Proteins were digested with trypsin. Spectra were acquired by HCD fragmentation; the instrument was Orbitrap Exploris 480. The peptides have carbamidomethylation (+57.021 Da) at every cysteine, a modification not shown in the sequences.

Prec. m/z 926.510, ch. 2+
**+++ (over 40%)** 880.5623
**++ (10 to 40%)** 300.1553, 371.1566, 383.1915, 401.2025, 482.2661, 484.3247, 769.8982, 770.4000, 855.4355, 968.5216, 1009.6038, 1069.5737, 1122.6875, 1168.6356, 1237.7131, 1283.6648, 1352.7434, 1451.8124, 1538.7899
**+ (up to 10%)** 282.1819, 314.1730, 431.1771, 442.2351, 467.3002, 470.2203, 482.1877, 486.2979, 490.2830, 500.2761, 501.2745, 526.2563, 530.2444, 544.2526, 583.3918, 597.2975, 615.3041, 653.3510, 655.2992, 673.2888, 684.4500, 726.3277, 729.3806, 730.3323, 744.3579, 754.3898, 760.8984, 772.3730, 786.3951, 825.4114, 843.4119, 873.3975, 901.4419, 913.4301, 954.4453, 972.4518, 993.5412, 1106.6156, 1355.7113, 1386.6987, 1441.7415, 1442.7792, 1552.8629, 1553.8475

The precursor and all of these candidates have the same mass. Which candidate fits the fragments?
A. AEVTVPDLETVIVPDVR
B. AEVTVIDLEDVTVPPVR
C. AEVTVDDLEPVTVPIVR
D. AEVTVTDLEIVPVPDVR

Answer: C
Matched b and y ion counts: 6 for A, 6 for B, 17 for C and 6 for D.

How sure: 99%
What each peak is:
300.1553 → b(3)
383.1915 → b(4)-H2O
401.2025 → b(4)
431.1771 → internal TVDD
467.3002 → y(4)-NH3
482.2661 → b(5)-H2O
484.3247 → y(4)
500.2761 → b(5)
583.3918 → y(5)
615.3041 → b(6)
684.4500 → y(6)
730.3323 → b(7)
843.4119 → b(8)
880.5623 → y(8)
954.4453 → b(9)-H2O
972.4518 → b(9)
1009.6038 → y(9)
1122.6875 → y(10)
1237.7131 → y(11)
1352.7434 → y(12)
1451.8124 → y(13)
1552.8629 → y(14)